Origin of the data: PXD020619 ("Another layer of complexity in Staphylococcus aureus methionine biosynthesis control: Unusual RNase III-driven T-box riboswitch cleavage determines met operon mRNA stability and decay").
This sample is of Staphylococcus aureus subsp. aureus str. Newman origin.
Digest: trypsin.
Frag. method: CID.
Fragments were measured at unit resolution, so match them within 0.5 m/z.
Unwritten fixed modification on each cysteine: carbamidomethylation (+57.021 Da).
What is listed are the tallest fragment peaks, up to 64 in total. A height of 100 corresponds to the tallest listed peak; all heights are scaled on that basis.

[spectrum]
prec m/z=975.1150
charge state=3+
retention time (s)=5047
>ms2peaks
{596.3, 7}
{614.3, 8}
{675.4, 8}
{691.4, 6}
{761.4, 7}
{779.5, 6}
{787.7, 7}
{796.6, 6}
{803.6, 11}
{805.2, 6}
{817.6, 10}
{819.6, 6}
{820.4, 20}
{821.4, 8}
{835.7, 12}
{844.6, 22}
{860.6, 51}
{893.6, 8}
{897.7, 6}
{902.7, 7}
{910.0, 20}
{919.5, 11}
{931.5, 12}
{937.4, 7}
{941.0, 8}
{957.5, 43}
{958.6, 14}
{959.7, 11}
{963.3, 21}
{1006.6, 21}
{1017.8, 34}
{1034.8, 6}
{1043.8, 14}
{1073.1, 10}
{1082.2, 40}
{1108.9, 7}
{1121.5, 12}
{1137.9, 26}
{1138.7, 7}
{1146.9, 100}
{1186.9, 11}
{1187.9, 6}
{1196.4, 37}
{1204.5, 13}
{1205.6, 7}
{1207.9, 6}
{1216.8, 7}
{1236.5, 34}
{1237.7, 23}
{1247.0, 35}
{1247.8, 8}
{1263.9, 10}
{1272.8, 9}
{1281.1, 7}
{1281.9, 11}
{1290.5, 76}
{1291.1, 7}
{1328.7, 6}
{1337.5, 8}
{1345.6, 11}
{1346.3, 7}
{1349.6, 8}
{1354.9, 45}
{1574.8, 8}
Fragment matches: 1146.9 is y20++, 1290.5 is y23++, 860.6 is y15++, 1354.9 is y24++, 1082.2 is y19++, 1196.4 is y21++, 1247.0 is y22++, 1017.8 is y18++, 1236.5 is y11, 844.6 is b15++, 1006.6 is y9, 820.4 is y7, 910.0 is y16++, 1204.5 is b11, 1121.5 is y10, 835.7 is b15-H2O++, 1345.6 is b24++ or y24-H2O++, 919.5 is y8, 1073.1 is y19-H2O++, 675.4 is y12++, 1349.6 is y12, 1574.8 is b14, 614.3 is b6-H2O, 821.4 is y7 M+1, 761.4 is b7, 1216.8 is b22++, 1205.6 is b11 M+1, 796.6 is y14++, 691.4 is y6
First choice: NTESTVEETNVKQNIDDSVEQAEESK
ID confidence: almost certain
Formula: C117H191N33O54
Monoisotopic mass: 2922.3214 Da
Mass error: +0.6 ppm
Matched intensity: 65%
Bonds covered: 18 of 25
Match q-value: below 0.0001
Source protein: Protein GrpE (grpE, A6QHC4)
Position in protein: 11-36
Taxon: Staphylococcus aureus
Precursor neutral mass: 2922.323 Da
Stretches of unproven order: N1-T2, T9-N10, Q13-N14, Q21-A22, E23-K26